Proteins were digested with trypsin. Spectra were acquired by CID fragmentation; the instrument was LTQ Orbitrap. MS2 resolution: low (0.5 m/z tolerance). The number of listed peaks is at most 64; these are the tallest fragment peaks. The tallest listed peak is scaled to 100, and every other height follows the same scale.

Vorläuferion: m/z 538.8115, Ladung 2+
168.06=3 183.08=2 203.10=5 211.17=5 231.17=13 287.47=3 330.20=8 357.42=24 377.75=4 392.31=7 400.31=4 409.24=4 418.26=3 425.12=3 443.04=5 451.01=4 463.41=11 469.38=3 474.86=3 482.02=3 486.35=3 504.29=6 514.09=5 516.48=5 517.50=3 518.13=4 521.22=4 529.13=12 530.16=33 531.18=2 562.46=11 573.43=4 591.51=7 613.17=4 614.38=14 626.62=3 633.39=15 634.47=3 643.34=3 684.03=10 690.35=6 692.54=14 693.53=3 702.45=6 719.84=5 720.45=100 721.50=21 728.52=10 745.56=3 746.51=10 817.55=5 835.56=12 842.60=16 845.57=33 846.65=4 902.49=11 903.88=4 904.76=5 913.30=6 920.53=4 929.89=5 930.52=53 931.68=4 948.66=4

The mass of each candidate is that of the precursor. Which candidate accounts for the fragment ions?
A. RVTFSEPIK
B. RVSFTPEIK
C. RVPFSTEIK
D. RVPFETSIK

Answer: A

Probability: 0.99
What each peak is: 357.42 is y3 or b3, 469.38 is y4-NH3, 504.29 is b4, 530.16 is precursor-H2O^2, 591.51 is b5, 692.54 is a6, 720.45 is y6, 721.50 is y6 iso1, 817.55 is b7, 902.49 is y8-H2O or a8, 920.53 is y8, 930.52 is b8, 931.68 is b8 iso1